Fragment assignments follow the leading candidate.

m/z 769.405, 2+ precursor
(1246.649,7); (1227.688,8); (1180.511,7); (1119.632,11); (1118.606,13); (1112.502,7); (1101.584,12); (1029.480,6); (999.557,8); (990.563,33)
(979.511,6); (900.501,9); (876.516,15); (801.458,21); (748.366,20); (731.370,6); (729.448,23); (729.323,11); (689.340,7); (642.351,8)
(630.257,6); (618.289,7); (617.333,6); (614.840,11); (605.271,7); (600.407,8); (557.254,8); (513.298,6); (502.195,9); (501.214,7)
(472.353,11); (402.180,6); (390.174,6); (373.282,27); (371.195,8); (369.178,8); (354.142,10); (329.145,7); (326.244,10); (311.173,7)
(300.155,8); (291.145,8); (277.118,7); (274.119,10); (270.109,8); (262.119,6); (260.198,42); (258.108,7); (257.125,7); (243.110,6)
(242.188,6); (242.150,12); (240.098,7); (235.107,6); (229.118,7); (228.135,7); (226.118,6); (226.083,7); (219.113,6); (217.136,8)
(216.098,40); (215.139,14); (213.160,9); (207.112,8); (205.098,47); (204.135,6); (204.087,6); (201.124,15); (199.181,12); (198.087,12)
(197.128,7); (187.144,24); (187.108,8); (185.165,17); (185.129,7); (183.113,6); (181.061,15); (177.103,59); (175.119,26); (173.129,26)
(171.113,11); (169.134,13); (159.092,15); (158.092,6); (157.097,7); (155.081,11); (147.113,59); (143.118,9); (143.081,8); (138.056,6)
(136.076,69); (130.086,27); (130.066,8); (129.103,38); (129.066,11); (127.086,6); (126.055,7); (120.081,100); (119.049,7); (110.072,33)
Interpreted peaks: y1 147.113 | y2 260.198 | y3 373.282 | y4 472.353 | y5 600.407 | y6 729.448 | y7 876.516 | y8 990.563 | y9 1118.606 | b2 205.098 | y1-H2O 129.103 | y1-NH3 130.086 | y2-H2O 242.188 | y9-NH3 1101.584 | y10-H2O++ 614.840 | b3-H2O 274.119 | b4-H2O 402.180 | a2 177.103 | int VIL 326.244 | immonium F 120.081
Assignment: GFSQQNFEQVILK - very high
Elemental formula: C70H108N18O21
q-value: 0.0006
Measured neutral mass: 1536.795 Da
Peptide ends: one end was not made by the enzyme
Residues the ladder does not order: G1-F2, S3-Q4

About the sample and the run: Digested with trypsin. Fragmentation: HCD.